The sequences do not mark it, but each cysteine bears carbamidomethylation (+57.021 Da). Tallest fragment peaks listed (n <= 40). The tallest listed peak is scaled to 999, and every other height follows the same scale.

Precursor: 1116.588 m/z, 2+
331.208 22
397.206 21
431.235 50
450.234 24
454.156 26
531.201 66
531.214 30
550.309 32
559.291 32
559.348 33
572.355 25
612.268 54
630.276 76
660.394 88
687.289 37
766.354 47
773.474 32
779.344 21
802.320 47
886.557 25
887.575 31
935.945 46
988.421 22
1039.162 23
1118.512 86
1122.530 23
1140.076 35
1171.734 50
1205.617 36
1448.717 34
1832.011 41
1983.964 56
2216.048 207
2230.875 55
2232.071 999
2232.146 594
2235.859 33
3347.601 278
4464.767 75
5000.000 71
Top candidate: SQDAEVGDGTTSVVLLTGEILK, 0.90
Molecular formula: C95H162N24O37
Monoisotopic mass: 2231.1533 Da
Share of listed intensity explained: 31%
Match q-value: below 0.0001
Order not fixed by the main ion series: S1-E5, G9-T11, S12-V14, G18-K22
Labelled peaks:
331.208 22 n/a
397.206 21 n/a
431.235 50 n/a
450.234 24 n/a
454.156 26 n/a
531.201 66 b5
531.214 30 n/a
550.309 32 n/a
559.291 32 n/a
559.348 33 y5
572.355 25 n/a
612.268 54 b6-H2O
630.276 76 b6
660.394 88 y6
687.289 37 b7
766.354 47 n/a
773.474 32 y7
779.344 21 n/a
802.320 47 b8
886.557 25 y8
887.575 31 n/a
935.945 46 n/a
988.421 22 n/a
1039.162 23 n/a
1118.512 86 n/a
1122.530 23 n/a
1140.076 35 n/a
1171.734 50 y11
1205.617 36 n/a
1448.717 34 n/a
1832.011 41 n/a
1983.964 56 n/a
2216.048 207 n/a
2230.875 55 n/a
2232.071 999 n/a
2232.146 594 precursor
2235.859 33 n/a
3347.601 278 n/a
4464.767 75 n/a
5000.000 71 n/a

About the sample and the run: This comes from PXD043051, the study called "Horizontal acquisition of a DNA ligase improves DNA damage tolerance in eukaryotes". The biological source of the sample is Adineta vaga. Conditions of this sample: material: whole animal soluble protein extract. Cleavage enzyme: trypsin. Data acquired on timsTOF Pro.